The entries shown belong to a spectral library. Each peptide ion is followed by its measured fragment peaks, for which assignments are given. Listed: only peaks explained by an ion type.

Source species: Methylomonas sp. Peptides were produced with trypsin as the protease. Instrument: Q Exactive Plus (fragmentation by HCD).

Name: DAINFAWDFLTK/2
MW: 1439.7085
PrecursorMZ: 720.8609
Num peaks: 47
120.08 43 imm F
129.10 24 y1-H2O
130.09 17 y1-NH3
147.11 31 y1
157.13 14 int(AI-CO)
159.08 80 a2
159.09 28 imm W
185.13 11 int(AI)
187.07 100 b2
191.12 6 int(FA-CO)
200.14 8 int(IN-CO)
215.14 7 int(LT)
219.11 8 int(FA)
228.13 56 int(IN)
230.15 15 y2-H2O
233.17 8 int(FL-CO)
234.12 42 int(NF-CO)
248.16 69 y2
261.16 14 int(FL)
262.12 50 int(NF)
263.10 18 int(DF)
272.16 18 a3
282.15 12 b3-H2O
299.17 7 int(AIN)
300.16 40 b3
302.11 36 int(WD)
333.16 34 int(NFA)
361.25 45 y3
362.21 5 int(FLT)
373.15 47 int(AWD)
375.20 11 int(INF)
376.19 16 int(DFL)
397.17 11 b4-NH3
414.20 18 b4
449.18 34 int(WDF)
477.23 8 int(DFLT)
490.30 6 y4-H2O
508.31 70 y4
519.23 6 int(NFAW)
520.22 27 int(FAWD)
561.27 15 b5
623.34 57 y5
809.42 83 y6
880.46 90 y7
1027.53 41 y8
1124.55 14 y9-NH3
1141.57 49 y9
Estimated confidence: 0.99

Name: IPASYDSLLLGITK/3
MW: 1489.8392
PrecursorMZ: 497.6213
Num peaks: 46
101.11 4 imm K
129.10 40 y1-H2O
130.09 16 y1-NH3
136.08 18 imm Y
141.10 10 int(PA-CO)
143.12 23 int(LG-CO)
147.11 37 y1
169.10 14 int(PA)
171.11 12 int(LG)
183.15 7 a2
199.18 29 int(LL-CO)
201.12 7 y4-NH3++
211.14 12 b2
215.14 8 int(IT)
223.11 10 int(SY-CO)
227.18 16 int(LL)
230.15 28 y2-H2O
238.12 13 int(PAS-H2O)
248.16 100 y2
251.10 5 int(SY)
254.15 4 int(GIT-H2O)
256.13 24 int(PAS)
272.16 8 int(GIT)
282.18 10 b3
284.20 29 int(LLG)
341.22 4 a4
351.20 9 b4-H2O
361.24 11 y3
366.13 7 int(SYD)
369.21 10 b4
385.25 8 int(LGIT)
418.27 76 y4
419.19 10 int(PASY)
504.28 7 a5
513.34 4 y5-H2O
514.27 5 b5-H2O
531.35 72 y5
532.27 7 b5
534.22 36 int(PASYD)
644.43 46 y6
647.30 20 b6
706.34 15 a7
716.32 35 b7-H2O
734.34 23 b7
829.40 8 b8-H2O
847.42 7 b8
Estimated confidence: 0.99

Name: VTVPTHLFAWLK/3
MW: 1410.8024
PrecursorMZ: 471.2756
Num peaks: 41
110.07 47 imm H
120.08 15 imm F
129.10 33 y1-H2O
130.09 31 y1-NH3
147.11 46 y1
159.09 32 imm W
169.13 4 int(VP-CO)
171.11 10 int(PT-CO)
173.13 100 a2
183.11 29 b2-H2O
197.13 5 int(VP)
199.11 6 int(PT)
201.12 31 b2
223.16 6 int(HL-CO)
239.11 11 int(TH)
242.19 3 y2-H2O
251.15 12 int(HL)
258.13 4 int(AW)
260.20 23 y2
261.16 6 int(LF)
282.18 6 b3-H2O
318.16 8 int(PTH-H2O)
332.19 7 int(LFA)
336.17 11 int(PTH)
352.20 3 int(THL)
405.19 7 int(FAW)
446.28 10 y3
449.25 7 y7-NH3++
457.77 28 y7++
469.25 7 int(HLFA)
508.29 9 y8++
517.31 9 y4
518.28 6 int(LFAW)
556.82 15 y9++
596.32 9 int(PTHLF)
664.38 25 y5
667.36 24 int(PTHLFA)
777.47 25 y6
914.53 13 y7
1015.57 9 y8
1112.62 10 y9
Estimated confidence: 0.99

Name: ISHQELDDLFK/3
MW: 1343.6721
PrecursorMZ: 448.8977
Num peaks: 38
101.07 18 imm Q
102.06 13 imm E
110.07 67 imm H
120.08 100 imm F
129.10 65 y1-H2O
130.09 59 y1-NH3
147.11 80 y1
173.13 13 a2
201.12 16 b2
204.13 7 y3++
276.17 10 y2-H2O
294.18 70 y2
298.14 7 b5++
320.17 11 b3-H2O
335.15 8 int(SHQ-H2O)
338.18 14 b3
344.15 33 int(LDD)
353.16 27 int(SHQ)
371.19 5 int(QEL)
395.17 5 int(HQE)
407.26 28 y3
466.24 20 b4
473.19 5 int(ELDD)
482.20 22 int(SHQE)
522.29 24 y4
567.29 5 a5
572.78 9 y9++
577.27 6 b5-H2O
578.25 7 b5-NH3
595.28 30 b5
637.32 32 y5
750.40 9 y6
879.44 15 y7
921.39 6 b8-NH3
938.42 12 b8
989.49 5 y8-H2O
990.48 21 y8-NH3
1007.49 10 y8
Estimated confidence: 0.99